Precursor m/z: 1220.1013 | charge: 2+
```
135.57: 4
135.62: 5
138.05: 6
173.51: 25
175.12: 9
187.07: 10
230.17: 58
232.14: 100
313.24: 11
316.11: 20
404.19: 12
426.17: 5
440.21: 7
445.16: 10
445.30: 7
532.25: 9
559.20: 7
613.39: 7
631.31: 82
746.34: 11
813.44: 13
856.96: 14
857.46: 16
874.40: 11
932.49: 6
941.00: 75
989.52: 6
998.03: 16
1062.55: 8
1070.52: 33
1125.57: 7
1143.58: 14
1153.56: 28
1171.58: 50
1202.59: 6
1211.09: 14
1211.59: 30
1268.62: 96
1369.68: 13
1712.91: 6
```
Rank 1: [Acetyl]-SGEENPASK[TMT6plex]PTPVQDVQGDGR (0.99)
Modifications: acetylation on the N-terminus and a TMT 6/10/11-plex tag on K9
Chemical formula: C98[13C]4H164N29[15N]O39
Error: +0.2 ppm
Bonds covered: 16 of 20
Taxon: Homo sapiens
Neutral mass: 2438.188 Da
Identified fragments:
```
135.57: 4 n/a
135.62: 5 n/a
138.05: 6 n/a
173.51: 25 n/a
175.12: 9 y1
187.07: 10 b2
230.17: 58 tag ion
232.14: 100 y2
313.24: 11 n/a
316.11: 20 b3
404.19: 12 y4
426.17: 5 n/a
440.21: 7 internal-PVQD
445.16: 10 b4
445.30: 7 internal-SK[TMT6plex]
532.25: 9 y5
559.20: 7 b5
613.39: 7 internal-PASK[TMT6plex]
631.31: 82 y6
746.34: 11 y7
813.44: 13 y13^2
856.96: 14 y14^2
857.46: 16 y14^2+i
874.40: 11 y8
932.49: 6 y16-NH3^2
941.00: 75 y16^2
989.52: 6 y17-NH3^2
998.03: 16 y17^2
1062.55: 8 y18^2
1070.52: 33 y10
1125.57: 7 n/a
1143.58: 14 a9
1153.56: 28 b9-H2O
1171.58: 50 b9
1202.59: 6 n/a
1211.09: 14 parent-H2O^2
1211.59: 30 parent-NH3^2
1268.62: 96 b10
1369.68: 13 b11
1712.91: 6 y14
```

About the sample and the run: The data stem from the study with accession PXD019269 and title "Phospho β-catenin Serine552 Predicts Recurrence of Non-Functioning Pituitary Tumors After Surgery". Sample species: Homo sapiens. The sample: material: pituitary tumour tissue; clinical group: non-functioning pituitary tumour; extract: TiO2 phosphopeptide enrichment; tmt channels: non-invasive/non-recurrent (126), invasive (127, 129), recurrent (130); fraction: bRPLC fraction 2. The protease used was trypsin. Instrument = LTQ Orbitrap; fragmentation = HCD.